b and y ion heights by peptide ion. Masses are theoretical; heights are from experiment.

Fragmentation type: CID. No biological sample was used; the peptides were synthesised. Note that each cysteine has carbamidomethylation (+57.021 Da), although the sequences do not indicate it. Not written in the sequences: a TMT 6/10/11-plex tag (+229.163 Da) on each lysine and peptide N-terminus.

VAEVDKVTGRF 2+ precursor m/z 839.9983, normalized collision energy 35
m/z 743.414 intensité 100.0 "b5"
m/z 936.583 intensité 94.0 "y6"
m/z 757.459 intensité 49.0 "b10 2+"
m/z 1350.758 intensité 20.0 "y10"
m/z 529.318 intensité 18.0 "b3"
m/z 675.883 intensité 17.0 "y10 2+"
m/z 468.795 intensité 16.0 "y6 2+"
m/z 1150.678 intensité 14.0 "y8"
m/z 329.239 intensité 10.0 "b1"
m/z 575.843 intensité 9.0 "y8 2+"
m/z 628.387 intensité 9.0 "b4"
m/z 1051.610 intensité 9.0 "y7"
m/z 400.276 intensité 7.0 "b2"
m/z 600.374 intensité 6.0 "b7 2+"
m/z 1279.721 intensité 6.0 "y9"
m/z 650.897 intensité 5.0 "b8 2+"
m/z 1100.672 intensité 5.0 "b6"
m/z 1199.740 intensité 5.0 "b7"
m/z 480.257 intensité 4.0 "y4"
m/z 550.839 intensité 4.0 "b6 2+"
m/z 679.408 intensité 4.0 "b9 2+"
m/z 379.209 intensité 3.0 "y3"
m/z 579.325 intensité 3.0 "y5"
m/z 640.364 intensité 3.0 "y9 2+"
m/z 526.309 intensité 2.0 "y7 2+"
m/z 1300.788 intensité 2.0 "b8"
m/z 1357.809 intensité 2.0 "b9"

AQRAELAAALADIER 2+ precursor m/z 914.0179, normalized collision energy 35
m/z 1410.790 intensité 100.0 "b12"
m/z 705.899 intensité 76.0 "b12 2+"
m/z 417.246 intensité 52.0 "y3"
m/z 1042.589 intensité 32.0 "y10"
m/z 1652.917 intensité 25.0 "b14"
m/z 785.447 intensité 24.0 "b5"
m/z 826.962 intensité 24.0 "b14 2+"
m/z 1242.669 intensité 19.0 "y12"
m/z 556.325 intensité 12.0 "b9 2+"
m/z 612.867 intensité 10.0 "b10 2+"
m/z 648.385 intensité 9.0 "b11 2+"
m/z 1111.642 intensité 9.0 "b9"
m/z 1224.726 intensité 9.0 "b10"
m/z 520.806 intensité 8.0 "b8 2+"
m/z 585.367 intensité 8.0 "b3"
m/z 762.441 intensité 8.0 "b13 2+"
m/z 1295.763 intensité 8.0 "b11"
m/z 858.468 intensité 7.0 "y8"
m/z 1040.605 intensité 7.0 "b8"
m/z 787.431 intensité 6.0 "y7"
m/z 929.505 intensité 6.0 "y9"
m/z 969.568 intensité 6.0 "b7"
m/z 1171.632 intensité 6.0 "y11"
m/z 532.273 intensité 5.0 "y4"
m/z 716.394 intensité 5.0 "y6"
m/z 429.266 intensité 4.0 "b2"
m/z 603.310 intensité 4.0 "y5"
m/z 656.404 intensité 4.0 "b4"
m/z 898.531 intensité 4.0 "b6"
m/z 301.207 intensité 3.0 "b1"
m/z 485.288 intensité 3.0 "b7 2+"
m/z 699.889 intensité 3.0 "y13 2+"
m/z 763.918 intensité 3.0 "y14 2+"
m/z 1523.874 intensité 3.0 "b13"
m/z 586.320 intensité 2.0 "y11 2+"

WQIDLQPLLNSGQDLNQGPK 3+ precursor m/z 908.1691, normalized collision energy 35
m/z 1013.562 intensité 100.0 "b6"
m/z 855.473 intensité 51.2 "y14 2+"
m/z 530.350 intensité 48.8 "y3"
m/z 473.328 intensité 32.6 "y2"
m/z 772.451 intensité 32.6 "y5"
m/z 885.536 intensité 25.6 "y6"
m/z 658.409 intensité 20.9 "y4"
m/z 1336.783 intensité 20.9 "b9"
m/z 376.276 intensité 14.0 "y1"
m/z 1000.562 intensité 14.0 "y7"
m/z 657.392 intensité 11.6 "b3"
m/z 1223.699 intensité 11.6 "b8"
m/z 750.404 intensité 9.3 "y12 2+"
m/z 976.044 intensité 9.3 "y16 2+"
m/z 693.862 intensité 7.0 "y11 2+"
m/z 1033.558 intensité 7.0 "y17 2+"
m/z 1090.100 intensité 7.0 "y18 2+"
m/z 1185.642 intensité 7.0 "y9"
m/z 1450.826 intensité 7.0 "b10"
m/z 544.308 intensité 4.7 "b2"
m/z 593.325 intensité 4.7 "y9 2+"
m/z 636.841 intensité 4.7 "y10 2+"
m/z 919.502 intensité 4.7 "y15 2+"
m/z 1128.621 intensité 4.7 "y8"
m/z 1272.675 intensité 4.7 "y10"
m/z 1386.718 intensité 4.7 "y11"
m/z 443.271 intensité 2.3 "y6 2+"
m/z 564.814 intensité 2.3 "y8 2+"
m/z 806.946 intensité 2.3 "y13 2+"
m/z 1537.858 intensité 2.3 "b11"

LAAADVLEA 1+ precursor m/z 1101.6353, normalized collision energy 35
m/z 671.393 intensité 100.0 "b5"
m/z 1012.588 intensité 82.0 "b8"
m/z 883.545 intensité 79.0 "b7"
m/z 770.461 intensité 76.0 "b6"
m/z 485.328 intensité 14.0 "b3"
m/z 556.366 intensité 14.0 "b4"
m/z 414.291 intensité 10.0 "b2"
m/z 343.254 intensité 5.0 "b1"

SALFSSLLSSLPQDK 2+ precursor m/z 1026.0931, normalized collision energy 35
m/z 716.414 intensité 100.0 "y4"
m/z 1003.562 intensité 38.0 "y7"
m/z 1048.624 intensité 35.0 "b8"
m/z 376.276 intensité 30.0 "y1"
m/z 935.540 intensité 26.0 "b7"
m/z 1116.646 intensité 22.0 "y8"
m/z 1135.656 intensité 20.0 "b9"
m/z 916.530 intensité 19.0 "y6"
m/z 822.456 intensité 16.0 "b6"
m/z 829.498 intensité 16.0 "y5"
m/z 648.392 intensité 15.0 "b4"
m/z 1675.910 intensité 14.0 "b14"
m/z 735.424 intensité 13.0 "b5"
m/z 1403.794 intensité 13.0 "y11"
m/z 501.323 intensité 12.0 "b3"
m/z 1316.762 intensité 9.0 "y10"
m/z 388.239 intensité 8.0 "b2"
m/z 1222.688 intensité 7.0 "b10"
m/z 1229.730 intensité 7.0 "y9"
m/z 1335.772 intensité 7.0 "b11"
m/z 1550.863 intensité 6.0 "y12"
m/z 491.303 intensité 5.0 "y2"
m/z 502.285 intensité 3.0 "y7 2+"
m/z 317.202 intensité 2.0 "b1"
m/z 619.361 intensité 2.0 "y3"
m/z 1663.947 intensité 2.0 "y13"
m/z 1734.984 intensité 2.0 "y14"
m/z 1560.883 intensité 1.0 "b13"

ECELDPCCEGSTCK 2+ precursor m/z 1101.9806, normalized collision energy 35
m/z 1327.564 intensité 100.0 "y9"
m/z 876.397 intensité 97.0 "b5"
m/z 781.408 intensité 7.0 "y5"
m/z 1442.591 intensité 7.0 "y10"
m/z 648.286 intensité 6.0 "b3"
m/z 761.370 intensité 6.0 "b4"
m/z 1422.554 intensité 5.0 "b9"
m/z 1070.481 intensité 4.0 "y7"
m/z 1555.675 intensité 3.0 "y11"
m/z 519.243 intensité 2.0 "b2"
m/z 910.450 intensité 2.0 "y6"
m/z 359.213 intensité 1.0 "b1"
m/z 376.276 intensité 1.0 "y1"
m/z 536.306 intensité 1.0 "y2"
m/z 637.354 intensité 1.0 "y3"
m/z 724.386 intensité 1.0 "y4"
m/z 778.341 intensité 1.0 "y11 2+"
m/z 1133.480 intensité 1.0 "b7"
m/z 1230.511 intensité 1.0 "y8"
m/z 1293.511 intensité 1.0 "b8"
m/z 1479.575 intensité 1.0 "b10"
m/z 1566.607 intensité 1.0 "b11"
m/z 1667.655 intensité 1.0 "b12"
m/z 1827.686 intensité 1.0 "b13"
m/z 1844.748 intensité 1.0 "y13"

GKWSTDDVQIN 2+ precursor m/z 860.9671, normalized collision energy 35
m/z 738.398 intensité 100.0 "b9 2+"
m/z 794.940 intensité 48.0 "b10 2+"
m/z 624.835 intensité 35.0 "b7 2+"
m/z 567.321 intensité 18.0 "b6 2+"
m/z 674.369 intensité 17.0 "b8 2+"
m/z 1248.662 intensité 4.0 "b7"
m/z 1347.731 intensité 4.0 "b8"
m/z 1133.635 intensité 3.0 "b6"
m/z 830.529 intensité 2.0 "b3"
m/z 1475.789 intensité 2.0 "b9"
m/z 644.450 intensité 1.0 "b2"

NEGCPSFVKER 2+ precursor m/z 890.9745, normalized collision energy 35
m/z 1091.641 intensité 100.0 "y7"
m/z 1308.693 intensité 71.0 "y9"
m/z 690.308 intensité 62.0 "b4"
m/z 803.919 intensité 62.0 "b10 2+"
m/z 473.256 intensité 54.0 "b2"
m/z 654.850 intensité 45.0 "y9 2+"
m/z 1606.830 intensité 42.0 "b10"
m/z 661.419 intensité 22.0 "y3"
m/z 344.213 intensité 20.0 "b1"
m/z 1437.736 intensité 20.0 "y10"
m/z 739.397 intensité 17.0 "b9 2+"
m/z 1251.672 intensité 17.0 "y8"
m/z 530.277 intensité 16.0 "b3"
m/z 1120.529 intensité 15.0 "b8"
m/z 760.488 intensité 14.0 "y4"
m/z 1021.461 intensité 12.0 "b7"
m/z 874.393 intensité 11.0 "b6"
m/z 994.588 intensité 9.0 "y6"
m/z 546.324 intensité 8.0 "y7 2+"
m/z 1477.787 intensité 8.0 "b9"
m/z 719.372 intensité 7.0 "y10 2+"
m/z 907.556 intensité 7.0 "y5"
m/z 626.339 intensité 3.0 "y8 2+"
m/z 787.361 intensité 3.0 "b5"
m/z 304.162 intensité 1.0 "y2"

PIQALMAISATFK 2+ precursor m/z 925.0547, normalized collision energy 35
m/z 782.461 intensité 100.0 "y5"
m/z 954.564 intensité 78.0 "b7"
m/z 883.527 intensité 74.0 "b6"
m/z 752.487 intensité 73.0 "b5"
m/z 1067.648 intensité 68.0 "b8"
m/z 1097.623 intensité 64.0 "y8"
m/z 966.582 intensité 61.0 "y7"
m/z 639.403 intensité 55.0 "b4"
m/z 895.545 intensité 55.0 "y6"
m/z 568.366 intensité 49.0 "b3"
m/z 1210.707 intensité 42.0 "y9"
m/z 624.392 intensité 40.0 "y3"
m/z 1281.744 intensité 36.0 "y10"
m/z 376.276 intensité 31.0 "y1"
m/z 695.429 intensité 31.0 "y4"
m/z 1154.681 intensité 26.0 "b9"
m/z 1409.802 intensité 23.0 "y11"
m/z 440.307 intensité 21.0 "b2"
m/z 523.344 intensité 21.0 "y2"
m/z 1326.765 intensité 13.0 "b11"
m/z 1225.718 intensité 7.0 "b10"
m/z 1522.886 intensité 4.0 "y12"
m/z 1473.834 intensité 2.0 "b12"
m/z 448.276 intensité 1.0 "y6 2+"
m/z 605.857 intensité 1.0 "y9 2+"
m/z 641.376 intensité 1.0 "y10 2+"
m/z 705.405 intensité 1.0 "y11 2+"
m/z 761.947 intensité 1.0 "y12 2+"